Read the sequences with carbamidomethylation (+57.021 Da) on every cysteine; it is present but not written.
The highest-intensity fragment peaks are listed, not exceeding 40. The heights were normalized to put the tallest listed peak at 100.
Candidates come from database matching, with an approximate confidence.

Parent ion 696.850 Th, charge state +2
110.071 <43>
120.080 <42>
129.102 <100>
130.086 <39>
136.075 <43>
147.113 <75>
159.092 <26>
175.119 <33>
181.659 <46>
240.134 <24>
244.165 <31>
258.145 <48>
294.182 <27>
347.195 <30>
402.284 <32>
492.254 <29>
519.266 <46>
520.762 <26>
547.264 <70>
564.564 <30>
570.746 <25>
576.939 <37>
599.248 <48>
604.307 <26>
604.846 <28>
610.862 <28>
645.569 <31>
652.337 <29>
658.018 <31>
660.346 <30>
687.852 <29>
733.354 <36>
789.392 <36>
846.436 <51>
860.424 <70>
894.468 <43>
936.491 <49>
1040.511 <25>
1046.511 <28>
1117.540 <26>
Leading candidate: (-17.03)-QQLGHIEAWAEK
Assignment confidence: high
Modified residues: cyclisation to pyroglutamate on the N-terminus
Molecular formula: C63H93N17O19
Calculated monoisotopic mass: 1391.6834 Da
Intensity explained: 57%
Backbone bonds with an ion: 9 of 11
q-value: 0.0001
Protein match: Afadin (Afdn, Q9QZQ1)
Position in protein: 821-832
Residues the ladder does not order: Q1-L3
Annotation:
110.071,imm(H)
129.102,y1-18
130.086,y1-17
147.113,y1
159.092,imm(W)
258.145,y2-18
347.195,y3
492.254,y8^2+
519.266,a5
520.762,y9^2+
547.264,b5
604.307,y5
660.346,b6
687.852,parent-18^2+
733.354,y6
789.392,b7
846.436,y7
860.424,b8
1040.511,y9
1046.511,b9
1117.540,b10

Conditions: Material from Mus musculus was analysed. The sample: material: keratinocytes; genotype: Cre-inducible TurboID-MAP3K1 transgenic. The protease used was trypsin. The peptide ions were fragmented by HCD; the mass spectrometer was Orbitrap Eclipse.